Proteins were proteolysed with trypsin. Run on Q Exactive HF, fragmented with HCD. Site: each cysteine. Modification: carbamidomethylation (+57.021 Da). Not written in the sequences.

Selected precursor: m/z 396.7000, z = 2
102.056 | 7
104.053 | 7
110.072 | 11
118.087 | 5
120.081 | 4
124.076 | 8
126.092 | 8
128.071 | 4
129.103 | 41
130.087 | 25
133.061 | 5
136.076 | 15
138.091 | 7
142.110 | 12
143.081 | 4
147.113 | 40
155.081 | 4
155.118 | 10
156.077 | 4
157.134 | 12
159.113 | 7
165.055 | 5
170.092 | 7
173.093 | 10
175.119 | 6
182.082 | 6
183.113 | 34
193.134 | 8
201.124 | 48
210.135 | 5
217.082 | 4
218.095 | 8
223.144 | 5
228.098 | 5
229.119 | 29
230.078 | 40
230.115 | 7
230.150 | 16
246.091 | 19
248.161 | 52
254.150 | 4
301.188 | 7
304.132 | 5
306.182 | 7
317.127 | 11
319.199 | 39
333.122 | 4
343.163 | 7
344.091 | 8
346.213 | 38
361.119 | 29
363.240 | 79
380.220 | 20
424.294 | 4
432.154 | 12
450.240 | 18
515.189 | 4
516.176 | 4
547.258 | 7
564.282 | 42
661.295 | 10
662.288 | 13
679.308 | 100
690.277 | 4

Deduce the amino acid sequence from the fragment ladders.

At charge 2+, a precursor m/z of 396.7000 gives a neutral mass of 791.385 Da.

From the C-terminus, the y series, with water plus one proton (19.018) as its origin:
y1 147.113: +128.095 = K
y2 248.161: +101.048 = T
y4 450.240: +202.079 = perhaps A + M, or T + T (order unknown)
y5 564.282: +114.042 = N
y6 679.308: +115.026 = D
Remainder from the last y ion to MH+: 113.08 = L/I

b series from the N-terminal end, starting value H+ (1.007):
b2 229.119: +228.112 = perhaps D + L/I, or E + V, or M + P (order unknown)
b3 343.163: +114.044 = N

Sequence with mass gaps: LDN{202.079}TK. Leu and Ile weigh the same, so both are written L.

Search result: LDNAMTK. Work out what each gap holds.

Gap 202.079 -> AM (202.078)
The peptide's calculated mass is 791.385 Da.

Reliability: probable, 95%
Assigned peaks: 104.053: Imm-M, 129.103: y1-H2O, 130.087: y1-NH3, 147.113: y1, 201.124: a2, 229.119: b2, 230.078: internal DN, 230.150: y2-H2O, 248.161: y2, 304.132: internal AMT, 317.127: internal NAM, 343.163: b3, 432.154: internal DNAM, 450.240: y4, 547.258: y5-NH3, 564.282: y5, 661.295: y6-H2O, 662.288: y6-NH3, 679.308: y6